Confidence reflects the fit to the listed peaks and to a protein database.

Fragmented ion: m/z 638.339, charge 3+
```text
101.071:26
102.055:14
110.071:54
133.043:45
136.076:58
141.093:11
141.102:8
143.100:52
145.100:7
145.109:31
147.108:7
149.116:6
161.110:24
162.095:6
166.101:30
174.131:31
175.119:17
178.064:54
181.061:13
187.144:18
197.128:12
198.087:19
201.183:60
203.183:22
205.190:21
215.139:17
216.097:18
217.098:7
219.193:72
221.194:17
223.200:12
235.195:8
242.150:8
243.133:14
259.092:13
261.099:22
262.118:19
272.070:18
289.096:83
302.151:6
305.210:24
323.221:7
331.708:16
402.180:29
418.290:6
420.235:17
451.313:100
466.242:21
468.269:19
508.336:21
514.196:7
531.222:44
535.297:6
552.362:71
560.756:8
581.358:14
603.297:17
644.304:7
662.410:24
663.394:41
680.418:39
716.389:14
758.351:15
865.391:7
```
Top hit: C[Carbamidomethyl]QLEINFNTLQTK[iTRAQ8plex]
Est. probability: 99%
Also possible: none in contention
PTMs: carbamidomethylation on C1 and an iTRAQ 8-plex tag on K13
Monoisotopic mass: 1912.0031 Da
Cleavages seen: 8 of 12
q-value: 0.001
Stretches of unproven order: C1-Q2, F7-L10
Fragment annotation: 101.071 -> imm Q, 102.055 -> imm E, 133.043 -> a1, 261.099 -> a2, 272.070 -> b2-NH3, 289.096 -> b2, 305.210 -> whole tag, 331.708 -> y3-H2O++, 402.180 -> b3, 451.313 -> y1, 514.196 -> b4-NH3, 531.222 -> b4, 552.362 -> y2, 644.304 -> b5, 662.410 -> y3-H2O, 663.394 -> y3-NH3, 680.418 -> y3, 758.351 -> b6

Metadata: Peptides were generated by digestion with trypsin. The instrument in this experiment was Q Exactive.